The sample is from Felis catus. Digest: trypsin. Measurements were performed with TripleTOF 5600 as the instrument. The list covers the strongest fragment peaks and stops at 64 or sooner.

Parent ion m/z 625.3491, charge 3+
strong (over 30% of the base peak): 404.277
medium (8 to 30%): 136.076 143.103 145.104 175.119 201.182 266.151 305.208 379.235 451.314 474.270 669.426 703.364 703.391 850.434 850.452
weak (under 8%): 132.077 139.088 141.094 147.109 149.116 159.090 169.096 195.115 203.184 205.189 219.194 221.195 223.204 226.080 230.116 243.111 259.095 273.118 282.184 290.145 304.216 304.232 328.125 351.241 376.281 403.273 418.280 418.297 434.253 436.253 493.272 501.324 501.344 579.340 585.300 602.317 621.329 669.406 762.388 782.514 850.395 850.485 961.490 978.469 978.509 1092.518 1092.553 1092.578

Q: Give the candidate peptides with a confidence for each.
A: [iTRAQ8plex]-VPPAINQFTQALDR (prob. 0.99)

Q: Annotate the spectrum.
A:
b1: 404.277
y1: 175.119
y6: 703.364
internal PPA: 266.151
y7: 850.434
b4: 669.426
internal PPAI: 379.235
y4: 474.270
y5: 602.317
a1: 376.281
internal PA: 169.096
y2: 290.145
y8: 978.509
y5-NH3: 585.300
y2-NH3: 273.118
internal NQ: 243.111
y8-NH3: 961.490
b2: 501.324
y9: 1092.553
b5: 782.514

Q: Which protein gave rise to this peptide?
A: 60S ribosomal protein L7a (RPL7A, A0ABI7VU21), residues 98 to 111.

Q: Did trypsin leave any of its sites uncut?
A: No missed sites.

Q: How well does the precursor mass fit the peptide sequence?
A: Theoretical m/z 625.3528; mass error -5.9 ppm.

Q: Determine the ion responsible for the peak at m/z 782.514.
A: The ion b5 gives the peak at m/z 782.514; it corresponds to the first 5 residues (VPPAI), charge 1+.